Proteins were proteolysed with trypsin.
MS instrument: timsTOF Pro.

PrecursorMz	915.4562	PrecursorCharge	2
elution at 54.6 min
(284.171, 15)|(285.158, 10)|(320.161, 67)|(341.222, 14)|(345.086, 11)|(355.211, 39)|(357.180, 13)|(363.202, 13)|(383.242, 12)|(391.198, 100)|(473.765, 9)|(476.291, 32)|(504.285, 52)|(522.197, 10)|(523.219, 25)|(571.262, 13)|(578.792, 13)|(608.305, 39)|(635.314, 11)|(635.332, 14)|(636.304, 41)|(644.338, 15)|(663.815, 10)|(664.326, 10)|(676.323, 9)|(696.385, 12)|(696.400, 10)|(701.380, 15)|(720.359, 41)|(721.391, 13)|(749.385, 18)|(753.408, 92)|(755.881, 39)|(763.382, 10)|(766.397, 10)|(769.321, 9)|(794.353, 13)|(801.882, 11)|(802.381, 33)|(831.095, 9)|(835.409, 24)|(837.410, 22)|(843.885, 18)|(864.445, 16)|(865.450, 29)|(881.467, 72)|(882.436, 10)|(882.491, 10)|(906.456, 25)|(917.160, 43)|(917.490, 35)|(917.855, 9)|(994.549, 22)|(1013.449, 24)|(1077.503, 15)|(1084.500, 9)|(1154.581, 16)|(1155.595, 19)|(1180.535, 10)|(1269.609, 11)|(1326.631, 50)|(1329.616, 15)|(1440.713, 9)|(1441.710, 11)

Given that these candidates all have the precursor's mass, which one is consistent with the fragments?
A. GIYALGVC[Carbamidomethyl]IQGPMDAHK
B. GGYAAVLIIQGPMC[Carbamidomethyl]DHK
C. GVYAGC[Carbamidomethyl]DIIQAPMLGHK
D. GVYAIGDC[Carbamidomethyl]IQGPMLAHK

Result: D, GVYAIGDC[Carbamidomethyl]IQGPMLAHK. Matched b and y ions: 2 for A, 1 for B, 10 for C and 19 for D.

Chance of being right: 99%
Peak identities: 391.198 (b4); 753.408 (y7); 881.467 (y8); 320.161 (b3); 504.285 (b5); 1326.631 (y12); 720.359 (y13++); 755.881 (y14++); 355.211 (y3); 906.456 (p-H2O++); 994.549 (y9); 837.410 (y15++); 864.445 (y8-NH3); 1154.581 (y10); 1077.503 (b10); 284.171 (y2); 363.202 (a4); 696.385 (y6); 1269.609 (y11); 635.314 (y11++); 663.815 (y12++); 676.323 (b7)